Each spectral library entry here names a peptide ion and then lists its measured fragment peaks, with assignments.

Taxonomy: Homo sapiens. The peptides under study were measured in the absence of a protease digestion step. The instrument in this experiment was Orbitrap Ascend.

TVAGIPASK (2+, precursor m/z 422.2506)
110.071 ... 92
115.086 ... 22
120.081 ... 25
128.107 ... 27
131.070 ... 17
136.076 ... 55
141.102 ... 35 <internal-PA-CO>
143.118 ... 48 <internal-VA-CO>
146.064 ... 110
155.118 ... 21
156.077 ... 41
157.098 ... 23
159.113 ... 46
169.097 ... 26 <internal-PA>
171.113 ... 20 <internal-VA>
173.129 ... 944 <a2>
175.119 ... 83
183.113 ... 19 <b2-H2O>
185.092 ... 17
187.108 ... 17
189.087 ... 19
191.085 ... 94
195.077 ... 21
195.088 ... 23
201.123 ... 94 <b2>
207.113 ... 27
212.103 ... 18
216.134 ... 26 <y2-H2O>
219.080 ... 26
219.134 ... 31
221.104 ... 15
225.099 ... 13
226.118 ... 23
234.145 ... 74 <y2>
234.212 ... 12
238.118 ... 20 <internal-PAS-H2O>
239.066 ... 18
241.082 ... 15
256.130 ... 41 <internal-PAS>
257.197 ... 91
266.077 ... 14
266.127 ... 13
272.161 ... 22 <b3>
274.141 ... 14
281.149 ... 32
283.176 ... 28
297.156 ... 14
305.182 ... 31 <y3>
309.131 ... 18
311.208 ... 19
313.067 ... 36
322.190 ... 14 <y7²⁺>
325.764 ... 12
330.093 ... 25
337.196 ... 14
339.204 ... 12 <internal-AGIP>
342.096 ... 13
347.204 ... 13
356.194 ... 29
356.676 ... 15
369.827 ... 16
372.261 ... 16
382.246 ... 15
384.223 ... 62 <y4-H2O>
384.273 ... 28
385.256 ... 205
390.193 ... 17
395.204 ... 22
402.235 ... 625 <y4>
406.183 ... 39
413.211 ... 22
418.242 ... 21
432.204 ... 21
475.203 ... 24
475.479 ... 15
477.767 ... 17
489.241 ... 17
493.215 ... 61
496.287 ... 29
497.269 ... 16
509.246 ... 23
513.315 ... 19
515.324 ... 21 <y5>
527.257 ... 86
554.304 ... 18
556.236 ... 20
572.339 ... 139 <y6>
574.331 ... 81
594.934 ... 21
594.996 ... 16
606.299 ... 107
624.310 ... 473
643.309 ... 37
643.378 ... 1000 <y7>
645.373 ... 23
646.230 ... 19
658.303 ... 23
673.399 ... 73
711.344 ... 62
742.441 ... 19 <y8>
Assignment confidence: very high

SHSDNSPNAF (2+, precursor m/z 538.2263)
110.071 ... 23 <immonium H>
114.977 ... 18
120.081 ... 433 <immonium F>
136.076 ... 60
138.056 ... 23
143.082 ... 18
149.045 ... 24
158.093 ... 26
159.113 ... 32
166.087 ... 376 <y1>
171.150 ... 25
173.128 ... 21
175.119 ... 33
184.108 ... 25 <internal-PN-CO>
187.108 ... 100
199.144 ... 27
201.123 ... 30
202.376 ... 18
208.072 ... 31
212.103 ... 416 <internal-PN>
219.556 ... 19
223.064 ... 37
225.099 ... 260 <b2>
227.464 ... 20
237.124 ... 196 <y2>
238.119 ... 21
240.098 ... 27
251.003 ... 20
281.052 ... 90
283.140 ... 103 <internal-PNA>
284.124 ... 46
299.062 ... 42
312.131 ... 33 <b3>
314.620 ... 26 <b6²⁺>
330.202 ... 29
340.637 ... 66
343.017 ... 23
349.148 ... 33
354.635 ... 13 <b7-NH3²⁺>
363.148 ... 62 <b7²⁺>
365.149 ... 21
385.187 ... 110
388.651 ... 40
397.657 ... 42
404.141 ... 33 <internal-SDNS>
406.171 ... 26
411.163 ... 123 <b8-H2O²⁺>
411.655 ... 145 <b8-NH3²⁺>
413.176 ... 27 <internal-NSPN>
417.036 ... 78
420.169 ... 119 <b8²⁺>
424.171 ... 38
424.664 ... 64
427.157 ... 96 <b4>
431.193 ... 180 <y4-NH3>
433.179 ... 51
438.665 ... 21
447.174 ... 32 <b9-NH3²⁺>
448.221 ... 91 <y4>
505.106 ... 77
523.187 ... 33 <b5-H2O>
541.200 ... 138 <b5>
565.089 ... 145
582.234 ... 25
592.212 ... 63
593.199 ... 30
600.236 ... 38 <a6>
601.111 ... 65
610.222 ... 494 <b6-H2O>
628.233 ... 909 <b6>
675.343 ... 40
686.276 ... 51
707.275 ... 152 <b7-H2O>
725.285 ... 41 <b7>
745.336 ... 35
821.319 ... 58 <b8-H2O>
822.310 ... 38 <b8-NH3>
839.329 ... 1000 <b8>
860.432 ... 48
864.361 ... 37
875.327 ... 113
875.425 ... 85
882.375 ... 48 <a9>
892.357 ... 249 <b9-H2O>
893.346 ... 118 <b9-NH3>
910.365 ... 978 <b9>
1058.437 ... 107
Assignment confidence: very high

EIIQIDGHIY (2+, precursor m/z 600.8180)
110.071 ... 225 <immonium H>
120.081 ... 150
120.602 ... 24
129.066 ... 45
131.118 ... 55
136.076 ... 261 <immonium Y>
159.092 ... 43
163.624 ... 25
166.087 ... 57
170.118 ... 31
182.081 ... 57 <y1>
195.088 ... 75 <internal-GH>
197.129 ... 284
202.109 ... 33
215.139 ... 1000 <a2>
219.148 ... 28
219.234 ... 28
224.277 ... 26
225.123 ... 192 <b2-H2O>
239.115 ... 92
242.150 ... 286 <internal-IQ>
243.134 ... 248 <b2>
245.186 ... 45
251.151 ... 43 <internal-HI>
258.099 ... 66
275.108 ... 31
275.125 ... 158
282.122 ... 34
295.166 ... 32 <y2>
307.824 ... 28
308.172 ... 43 <internal-GHI>
310.115 ... 254 <internal-DGH>
310.212 ... 84
312.194 ... 35
329.150 ... 87
332.675 ... 41
338.208 ... 117 <b3-H2O>
355.234 ... 70 <internal-IIQ>
356.218 ... 43 <b3>
366.228 ... 22
368.237 ... 23
370.788 ... 33
376.279 ... 36
380.227 ... 22
395.205 ... 82
418.724 ... 36
423.199 ... 312 <internal-IDGH>
432.224 ... 69 <y3>
436.768 ... 20
466.265 ... 93 <b4-H2O>
469.255 ... 34
471.241 ... 44 <y8-NH3²⁺>
479.753 ... 57 <y8²⁺>
484.274 ... 64 <b4>
489.246 ... 129 <y4>
495.292 ... 41
504.302 ... 44
506.237 ... 60
508.287 ... 95
525.792 ... 50
532.310 ... 20
533.247 ... 46
534.231 ... 245
534.799 ... 54
536.283 ... 258
551.257 ... 101
582.377 ... 48
591.837 ... 19
604.273 ... 476 <y5>
619.318 ... 43
636.348 ... 91
647.313 ... 90
664.342 ... 312
717.358 ... 869 <y6>
730.445 ... 95
734.471 ... 67
757.401 ... 63
758.450 ... 321
777.423 ... 147
827.408 ... 411 <y7-H2O>
827.493 ... 53
828.390 ... 649 <y7-NH3>
845.415 ... 574 <y7>
871.528 ... 697
925.554 ... 365
958.499 ... 766 <y8>
1034.589 ... 220
1062.611 ... 461
1181.660 ... 121
1199.672 ... 784
Assignment confidence: very high